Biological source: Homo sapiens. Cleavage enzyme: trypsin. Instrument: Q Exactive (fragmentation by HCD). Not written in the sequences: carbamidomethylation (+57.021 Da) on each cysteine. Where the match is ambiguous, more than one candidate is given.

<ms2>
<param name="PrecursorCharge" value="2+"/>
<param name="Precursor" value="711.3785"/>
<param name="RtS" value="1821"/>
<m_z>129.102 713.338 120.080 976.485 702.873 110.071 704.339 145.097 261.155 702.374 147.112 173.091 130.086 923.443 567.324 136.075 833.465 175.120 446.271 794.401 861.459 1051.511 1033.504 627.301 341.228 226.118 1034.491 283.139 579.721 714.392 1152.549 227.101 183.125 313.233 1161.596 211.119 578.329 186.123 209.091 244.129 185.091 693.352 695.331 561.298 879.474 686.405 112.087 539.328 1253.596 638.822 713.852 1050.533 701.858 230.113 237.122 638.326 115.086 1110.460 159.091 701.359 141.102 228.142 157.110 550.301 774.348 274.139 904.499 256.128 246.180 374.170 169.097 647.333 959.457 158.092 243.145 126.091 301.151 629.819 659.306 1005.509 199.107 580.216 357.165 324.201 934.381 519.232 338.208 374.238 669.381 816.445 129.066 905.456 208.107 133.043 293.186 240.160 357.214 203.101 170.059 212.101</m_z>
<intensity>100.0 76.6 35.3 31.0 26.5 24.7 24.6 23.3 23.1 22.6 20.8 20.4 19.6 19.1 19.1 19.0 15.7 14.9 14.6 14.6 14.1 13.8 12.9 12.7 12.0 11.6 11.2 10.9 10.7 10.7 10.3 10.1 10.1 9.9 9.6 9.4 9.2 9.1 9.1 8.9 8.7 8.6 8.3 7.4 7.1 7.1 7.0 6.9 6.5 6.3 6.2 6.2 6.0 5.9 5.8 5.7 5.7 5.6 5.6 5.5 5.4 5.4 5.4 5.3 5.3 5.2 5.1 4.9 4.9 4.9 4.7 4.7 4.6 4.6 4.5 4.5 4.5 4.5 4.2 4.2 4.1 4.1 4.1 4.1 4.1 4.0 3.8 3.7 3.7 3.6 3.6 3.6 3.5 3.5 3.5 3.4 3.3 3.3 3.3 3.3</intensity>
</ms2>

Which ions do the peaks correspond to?
112.087 → R-17 immonium
120.080 → F immonium
129.102 → y1-18
130.086 → y1-17
147.112 → y1
211.119 → b2-17
228.142 → b2
243.145 → y2-18
244.129 → y2-17
261.155 → y2
301.151 → int N(deam)GK
313.233 → a3
324.201 → b3-17
341.228 → b3
374.170 → int PEF
446.271 → y4
539.328 → a5
550.301 → b5-17
561.298 → y5
567.324 → b5
638.326 → b11^2+
638.822 → b11^2+ iso1
702.374 → precursor-18^2+
702.873 → precursor-18^2+ iso1
714.392 → b6
833.465 → a7
861.459 → b7
959.457 → b8-17
976.485 → b8
1005.509 → a9
1033.504 → b9
1161.596 → b10

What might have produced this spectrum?
RALPEFFN(deam)GKNK, 99%

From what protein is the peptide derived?
SWI/SNF complex subunit SMARCC1 (SMARCC1, Q92922), residues 469 to 480; it is shared, with other genes numbering 1.

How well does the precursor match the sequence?
The calculated value is m/z 711.3804, and the resulting error is -2.7 ppm.

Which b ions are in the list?
b2, b3, b5, b6, b7, b8, b9, b10 and b11.

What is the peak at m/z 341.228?
What appears at m/z 341.228 is b3, namely the first 3 residues (RAL), charge 1+.